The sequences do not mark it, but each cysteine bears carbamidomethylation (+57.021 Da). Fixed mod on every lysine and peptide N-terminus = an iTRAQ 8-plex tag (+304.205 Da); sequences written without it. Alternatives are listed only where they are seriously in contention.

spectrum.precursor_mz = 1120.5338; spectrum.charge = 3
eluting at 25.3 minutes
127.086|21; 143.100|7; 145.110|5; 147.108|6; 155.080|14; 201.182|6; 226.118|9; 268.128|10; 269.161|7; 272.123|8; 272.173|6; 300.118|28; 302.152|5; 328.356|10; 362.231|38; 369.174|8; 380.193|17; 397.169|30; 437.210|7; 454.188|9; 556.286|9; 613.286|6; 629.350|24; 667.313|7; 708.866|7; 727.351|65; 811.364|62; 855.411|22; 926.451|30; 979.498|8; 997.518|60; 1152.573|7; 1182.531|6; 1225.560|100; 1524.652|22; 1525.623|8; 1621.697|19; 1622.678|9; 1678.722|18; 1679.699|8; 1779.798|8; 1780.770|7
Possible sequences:
1. GPP[Oxidation]GP[Oxidation]PGTPGPQGFTGPP[Oxidation]GEP[Oxidation]GEAGAPGPM[Oxidation]GPR: 15%
2. GP[Oxidation]PGPP[Oxidation]GTPGPQGFTGPP[Oxidation]GEP[Oxidation]GEAGAPGPM[Oxidation]GPR: 15%
3. GP[Oxidation]PGP[Oxidation]PGTPGPQGFTGPP[Oxidation]GEP[Oxidation]GEAGAP[Oxidation]GPMGPR: 5%
4. another sequence or form: 65%
Same sequence; the site is what is uncertain.
Fragment annotation under the best match:
127.086|21 internal-PG-CO; 143.100|7 unknown; 145.110|5 unknown; 147.108|6 unknown; 155.080|14 internal-PG; 201.182|6 unknown; 226.118|9 internal-PQ; 268.128|10 internal-PP[Oxidation]G; 269.161|7 unknown; 272.123|8 unknown; 272.173|6 y2; 300.118|28 internal-P[Oxidation]GE; 302.152|5 unknown; 328.356|10 unknown; 362.231|38 b1; 369.174|8 internal-P[Oxidation]PGT; 380.193|17 internal-PGPQ; 397.169|30 internal-PP[Oxidation]GE; 437.210|7 internal-PGPQG; 454.188|9 unknown; 556.286|9 unknown; 613.286|6 y13^2+; 629.350|24 b4; 667.313|7 unknown; 708.866|7 unknown; 727.351|65 y7; 811.364|62 y17^2+; 855.411|22 y9; 926.451|30 y10; 979.498|8 b8-H2O; 997.518|60 b8; 1152.573|7 unknown; 1182.531|6 unknown; 1225.560|100 y13; 1524.652|22 y16; 1525.623|8 unknown; 1621.697|19 y17; 1622.678|9 unknown; 1678.722|18 y18; 1679.699|8 unknown; 1779.798|8 y19; 1780.770|7 unknown

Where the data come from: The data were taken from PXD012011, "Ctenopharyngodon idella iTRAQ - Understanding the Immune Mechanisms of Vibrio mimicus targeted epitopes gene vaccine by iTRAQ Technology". The sample material stems from Ctenopharyngodon idella. Grass carp were immunised with a targeted-epitope gene vaccine against Vibrio mimicus and the host proteome was compared with a control using iTRAQ labelling. The samples were the same as those used for RNA sequencing. Digestion was done with trypsin. Recorded on Q Exactive.